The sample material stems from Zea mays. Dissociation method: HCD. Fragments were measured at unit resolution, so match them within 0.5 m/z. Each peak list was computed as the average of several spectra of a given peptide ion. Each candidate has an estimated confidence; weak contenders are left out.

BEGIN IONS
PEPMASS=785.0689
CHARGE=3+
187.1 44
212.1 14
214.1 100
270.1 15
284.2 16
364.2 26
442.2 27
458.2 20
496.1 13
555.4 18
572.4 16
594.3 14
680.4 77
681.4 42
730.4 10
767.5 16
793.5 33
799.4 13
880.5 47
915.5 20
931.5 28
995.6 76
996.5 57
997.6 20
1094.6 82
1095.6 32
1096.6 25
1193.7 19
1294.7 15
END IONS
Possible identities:
  NVLDLNDFGATVVDSISEFLGK: 0.99
Monoisotopic mass: 2352.1849 Da
Matched intensity: 72%
Order not fixed by the main ion series: N1-V2, L3-D4, N6-F8, G9-A10, S17-K22
Peak identities:
214.1,b2
1094.6,y10
680.4,y6
995.6,y9
996.5,y9 iso1
880.5,y8
681.4,y6 iso1
793.5,y7
1095.6,y10 iso1
931.5,b8
442.2,b4
1193.7,y11
555.4,b5
767.5,b7-NH3
1294.7,y12